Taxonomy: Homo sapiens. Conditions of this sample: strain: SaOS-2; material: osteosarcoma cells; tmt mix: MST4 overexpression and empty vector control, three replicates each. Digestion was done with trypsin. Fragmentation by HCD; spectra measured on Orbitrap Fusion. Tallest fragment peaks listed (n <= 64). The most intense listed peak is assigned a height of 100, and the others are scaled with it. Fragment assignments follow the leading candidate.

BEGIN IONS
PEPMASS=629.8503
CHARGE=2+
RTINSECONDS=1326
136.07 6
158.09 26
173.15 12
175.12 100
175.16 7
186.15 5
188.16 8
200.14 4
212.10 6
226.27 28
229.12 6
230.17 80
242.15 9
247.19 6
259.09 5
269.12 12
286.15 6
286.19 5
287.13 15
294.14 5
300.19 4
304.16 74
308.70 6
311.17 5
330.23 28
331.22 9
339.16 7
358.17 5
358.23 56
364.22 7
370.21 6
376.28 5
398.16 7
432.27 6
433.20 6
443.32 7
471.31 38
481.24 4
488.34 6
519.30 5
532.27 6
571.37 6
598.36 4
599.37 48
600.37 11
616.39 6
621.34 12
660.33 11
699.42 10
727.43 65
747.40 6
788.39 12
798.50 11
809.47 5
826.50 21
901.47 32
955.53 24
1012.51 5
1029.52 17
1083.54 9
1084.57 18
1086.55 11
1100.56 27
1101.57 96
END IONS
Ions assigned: y1-NH3 (158.09); y1 (175.12); internal VE (229.12); cleaved tag (230.17); internal LQ (242.15); internal EE (259.09); y2-H2O (286.15); y2-NH3 (287.13); y2 (304.16); a1 (330.23); b1 (358.23); internal LQQ (370.21); y3 (433.20); a2 (443.32); b2 (471.31); y4 (532.27); a3 (571.37); b3 (599.37); p-NH3 2+ (621.34); y5 (660.33); b4 (727.43); y6 (788.39); a5 (798.50); b5-NH3 (809.47); b5 (826.50); y7 (901.47); b6 (955.53); b7 (1084.57)
Hits:
  [TMT6plex]-QLQQVEER (prob. 99%)
Cleavages seen: 7 of 7 | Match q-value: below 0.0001 | Protein match: [F-actin]-monooxygenase MICAL3 (MICAL3, Q7RTP6) | Position in protein: 1857-1864 | Protein's organism: Homo sapiens | Neutral mass: 1257.686 Da | Residues the ladder does not order: none